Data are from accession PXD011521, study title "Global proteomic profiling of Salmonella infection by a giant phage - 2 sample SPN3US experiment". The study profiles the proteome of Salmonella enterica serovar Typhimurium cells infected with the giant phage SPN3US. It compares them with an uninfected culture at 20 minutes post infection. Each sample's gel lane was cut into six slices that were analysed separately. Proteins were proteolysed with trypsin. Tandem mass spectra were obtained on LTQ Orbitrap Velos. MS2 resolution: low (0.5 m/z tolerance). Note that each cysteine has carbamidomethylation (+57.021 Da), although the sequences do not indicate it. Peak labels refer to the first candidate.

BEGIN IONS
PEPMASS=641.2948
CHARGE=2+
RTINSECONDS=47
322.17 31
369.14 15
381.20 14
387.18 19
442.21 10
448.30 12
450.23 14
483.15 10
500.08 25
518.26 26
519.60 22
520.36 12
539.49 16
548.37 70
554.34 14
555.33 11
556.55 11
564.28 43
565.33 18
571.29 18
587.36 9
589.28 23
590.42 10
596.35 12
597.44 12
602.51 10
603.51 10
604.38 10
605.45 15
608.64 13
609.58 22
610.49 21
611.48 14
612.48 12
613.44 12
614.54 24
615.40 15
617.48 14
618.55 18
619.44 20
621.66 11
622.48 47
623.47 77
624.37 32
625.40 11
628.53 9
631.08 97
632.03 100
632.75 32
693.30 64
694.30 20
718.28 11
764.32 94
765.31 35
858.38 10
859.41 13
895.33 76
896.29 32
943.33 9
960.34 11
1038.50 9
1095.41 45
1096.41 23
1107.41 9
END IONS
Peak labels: y2 = 322.17, y3 = 450.23, y4 = 564.28, y5 = 693.30, y6 = 764.32, y7 = 895.33, y7^2+ = 448.30, y8 = 1038.50, y9 = 1095.41, y9^2+ = 548.37, b4 = 387.18, b5 = 518.26, b6 = 589.28, b7 = 718.28, b9 = 960.34, b10 = 1107.41, b4-H2O = 369.14, b6-H2O = 571.29, b9-NH3 = 943.33, p-H2O^2+ = 632.03, y4 iso1 = 565.33, b6 iso1 = 590.42, y5 iso1 = 694.30, y6 iso1 = 765.31, y7 iso1 = 896.29, y9 iso1 = 1096.41
Interpretation: SVGE[Methyl]MAENQFR - 90%
Mods: methylation on E4 | Formula: C53H84N16O19S | Theoretical neutral mass: 1280.5819 Da | Precursor error: -5.4 ppm | Share of listed intensity explained: 53% | Bond coverage: 9 of 10 | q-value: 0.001 | Stretches of unproven order: S1-V2